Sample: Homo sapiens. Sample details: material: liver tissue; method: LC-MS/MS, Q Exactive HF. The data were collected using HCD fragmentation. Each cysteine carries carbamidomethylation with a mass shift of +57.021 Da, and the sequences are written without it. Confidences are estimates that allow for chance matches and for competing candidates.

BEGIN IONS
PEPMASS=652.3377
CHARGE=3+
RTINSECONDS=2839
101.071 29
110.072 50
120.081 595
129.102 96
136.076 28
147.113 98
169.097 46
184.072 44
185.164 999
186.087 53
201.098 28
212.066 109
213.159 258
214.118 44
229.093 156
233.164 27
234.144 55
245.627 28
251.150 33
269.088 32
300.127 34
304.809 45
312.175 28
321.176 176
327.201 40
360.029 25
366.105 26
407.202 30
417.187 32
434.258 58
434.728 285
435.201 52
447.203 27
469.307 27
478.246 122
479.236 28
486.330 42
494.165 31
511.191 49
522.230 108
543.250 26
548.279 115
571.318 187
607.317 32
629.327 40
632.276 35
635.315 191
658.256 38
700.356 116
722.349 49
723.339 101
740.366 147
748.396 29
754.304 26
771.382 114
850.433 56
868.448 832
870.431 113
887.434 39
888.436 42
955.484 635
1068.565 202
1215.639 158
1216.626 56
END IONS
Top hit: LVNNGGGQFLSPAEHISSK - near certain
Modifications: none | Formula: C85H135N25O28 | Calculated monoisotopic mass: 1953.9908 Da | Mass error: +0.2 ppm | Observed mass: 1953.991 Da
Annotated peaks:
* 101.071 = immonium Q
* 110.072 = immonium H
* 120.081 = immonium F
* 129.102 = y1-H2O
* 147.113 = y1
* 169.097 = internal PA
* 185.164 = a2
* 186.087 = internal GQ
* 201.098 = internal NN-CO
* 213.159 = b2
* 214.118 = internal VN
* 229.093 = internal NN
* 234.144 = y2
* 251.150 = internal HI
* 300.127 = internal GGGQ
* 321.176 = y3
* 327.201 = b3
* 434.258 = y4
* 434.728 = y8^2
* 478.246 = y9^2
* 548.279 = internal PAEHI
* 571.318 = y5
* 635.315 = internal PAEHIS
* 700.356 = y6
* 722.349 = b8-H2O
* 723.339 = b8-NH3
* 740.366 = b8
* 850.433 = y8-H2O
* 868.448 = y8
* 887.434 = b9
* 888.436 = b9 iso1
* 955.484 = y9
* 1068.565 = y10
* 1215.639 = y11